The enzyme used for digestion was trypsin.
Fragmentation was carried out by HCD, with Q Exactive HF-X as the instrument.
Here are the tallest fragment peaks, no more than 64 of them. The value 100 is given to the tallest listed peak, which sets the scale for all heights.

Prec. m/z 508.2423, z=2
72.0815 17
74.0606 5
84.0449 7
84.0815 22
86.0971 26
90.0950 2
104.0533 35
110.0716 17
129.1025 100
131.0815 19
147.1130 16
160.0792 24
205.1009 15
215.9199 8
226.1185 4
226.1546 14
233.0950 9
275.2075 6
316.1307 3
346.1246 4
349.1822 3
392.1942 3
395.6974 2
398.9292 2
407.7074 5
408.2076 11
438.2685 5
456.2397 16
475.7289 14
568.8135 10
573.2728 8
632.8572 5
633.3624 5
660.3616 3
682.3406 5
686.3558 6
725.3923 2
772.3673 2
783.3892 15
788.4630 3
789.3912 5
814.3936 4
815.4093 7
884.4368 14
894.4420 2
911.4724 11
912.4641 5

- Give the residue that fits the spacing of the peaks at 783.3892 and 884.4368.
  Spacing 101.0476 -> threonine (T), residue mass 101.0477.

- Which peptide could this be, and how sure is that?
  MTTEDYKK
Match probability: 99%

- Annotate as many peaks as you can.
  74.06 → imm(T)
84.04 → imm(E-H2O)
84.08 → imm(K-NH3)
104.05 → imm(M)
129.10 → y1-H2O
147.11 → y1
205.10 → a2
233.10 → b2
275.21 → y2
316.13 → b3-H2O
346.12 → internal TED
392.19 → y6^2
438.27 → y3
682.34 → y5
783.39 → y6
884.44 → y7
Looks chimeric with: SAVKPKPQLSHSSR, 3+, precursor 507.95. Ions: y3 349.18, y5 573.27, y6 686.36, y8 911.47